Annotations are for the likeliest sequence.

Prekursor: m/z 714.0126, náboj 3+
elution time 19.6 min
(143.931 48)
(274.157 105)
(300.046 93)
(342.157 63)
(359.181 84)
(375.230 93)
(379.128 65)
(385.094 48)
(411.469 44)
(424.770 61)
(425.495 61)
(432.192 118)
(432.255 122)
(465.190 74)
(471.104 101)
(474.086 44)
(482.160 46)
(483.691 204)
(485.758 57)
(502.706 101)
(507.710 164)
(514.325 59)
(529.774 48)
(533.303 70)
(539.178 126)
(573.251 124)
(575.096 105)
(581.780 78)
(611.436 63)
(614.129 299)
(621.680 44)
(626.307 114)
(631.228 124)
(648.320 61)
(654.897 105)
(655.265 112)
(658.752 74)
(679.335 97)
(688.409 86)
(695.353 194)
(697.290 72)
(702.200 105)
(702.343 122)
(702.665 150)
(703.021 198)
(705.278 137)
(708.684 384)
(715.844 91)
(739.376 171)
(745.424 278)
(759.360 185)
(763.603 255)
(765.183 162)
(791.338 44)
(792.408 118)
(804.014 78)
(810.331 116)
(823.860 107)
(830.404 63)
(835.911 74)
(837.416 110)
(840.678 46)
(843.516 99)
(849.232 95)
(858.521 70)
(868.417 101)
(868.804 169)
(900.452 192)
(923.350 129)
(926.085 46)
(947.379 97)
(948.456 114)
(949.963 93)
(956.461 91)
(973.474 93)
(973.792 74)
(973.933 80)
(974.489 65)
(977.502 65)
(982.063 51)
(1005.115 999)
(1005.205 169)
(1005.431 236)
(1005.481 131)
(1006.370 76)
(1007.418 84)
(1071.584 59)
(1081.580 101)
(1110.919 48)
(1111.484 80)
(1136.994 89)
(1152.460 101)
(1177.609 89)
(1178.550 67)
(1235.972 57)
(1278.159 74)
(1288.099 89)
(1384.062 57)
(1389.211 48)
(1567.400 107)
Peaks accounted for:
- 375.230: y3 +RLS
- 432.255: y4 +G
- 688.409: y6 +QK
- 745.424: y7 +G
- 858.521: y8 +L
- 792.408: y15++
- 835.911: y16++ +S
- 973.474: y18++ +FQ
- 342.157: b3 +GHF
- 947.379: b9
- 502.706: b10++ +G
- 465.190: b9-H2O++
ID: GHFQSSSSEGFMLGQKGRLS
Reliability: fairly confident
Alternatives: n/a
Calculated mass: 2139.0167 Da; Error: -0.4 ppm; Matched intensity: 11%; Bond coverage: 11 of 19; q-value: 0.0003; Taxon: Mus musculus

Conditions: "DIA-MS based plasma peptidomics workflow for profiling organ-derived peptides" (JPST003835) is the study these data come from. The sample material stems from Mus musculus. Recorded for this sample: material: muscle; extract: endogenous peptide extract. The workflow contained no protease digestion step. MS/MS acquired on timsTOF HT.